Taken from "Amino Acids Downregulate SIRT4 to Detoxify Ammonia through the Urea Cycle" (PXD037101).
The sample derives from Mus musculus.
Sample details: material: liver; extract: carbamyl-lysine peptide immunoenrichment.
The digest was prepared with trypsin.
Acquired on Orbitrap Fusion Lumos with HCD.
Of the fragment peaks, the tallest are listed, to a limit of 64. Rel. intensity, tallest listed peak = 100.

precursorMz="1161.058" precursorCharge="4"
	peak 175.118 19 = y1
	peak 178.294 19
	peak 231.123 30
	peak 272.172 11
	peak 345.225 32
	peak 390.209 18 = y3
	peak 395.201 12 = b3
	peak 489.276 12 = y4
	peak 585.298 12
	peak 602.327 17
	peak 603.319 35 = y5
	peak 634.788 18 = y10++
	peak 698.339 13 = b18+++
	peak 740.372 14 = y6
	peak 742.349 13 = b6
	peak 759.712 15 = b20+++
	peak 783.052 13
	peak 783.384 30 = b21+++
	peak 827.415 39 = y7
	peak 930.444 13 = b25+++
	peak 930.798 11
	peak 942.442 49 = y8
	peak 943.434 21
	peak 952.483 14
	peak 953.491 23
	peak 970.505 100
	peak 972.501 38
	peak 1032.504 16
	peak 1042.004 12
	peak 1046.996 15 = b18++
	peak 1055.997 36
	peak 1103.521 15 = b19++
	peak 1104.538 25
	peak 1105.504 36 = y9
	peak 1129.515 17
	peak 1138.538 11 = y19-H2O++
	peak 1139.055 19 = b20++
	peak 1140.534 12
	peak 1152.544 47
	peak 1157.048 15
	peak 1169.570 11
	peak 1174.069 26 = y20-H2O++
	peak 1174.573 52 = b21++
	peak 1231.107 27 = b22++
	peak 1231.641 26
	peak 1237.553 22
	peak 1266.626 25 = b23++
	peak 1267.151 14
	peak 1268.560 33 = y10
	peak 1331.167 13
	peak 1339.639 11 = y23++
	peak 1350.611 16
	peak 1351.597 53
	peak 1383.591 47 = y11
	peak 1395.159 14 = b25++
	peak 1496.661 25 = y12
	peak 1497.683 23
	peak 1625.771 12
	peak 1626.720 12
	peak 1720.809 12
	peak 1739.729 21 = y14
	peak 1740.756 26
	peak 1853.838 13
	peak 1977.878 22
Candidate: KHEAFESDLAAHQDRVEQ(deam)IAAIAQELNELDYYDSHNVNTR
Confidence in the match: 75%
Alternatives: KHEAFESDLAAHQ(deam)DRVEQIAAIAQELNELDYYDSHNVNTR (10%)
From protein: Alpha-actinin-4 (Actn4, P57780)
Position in protein: 456-495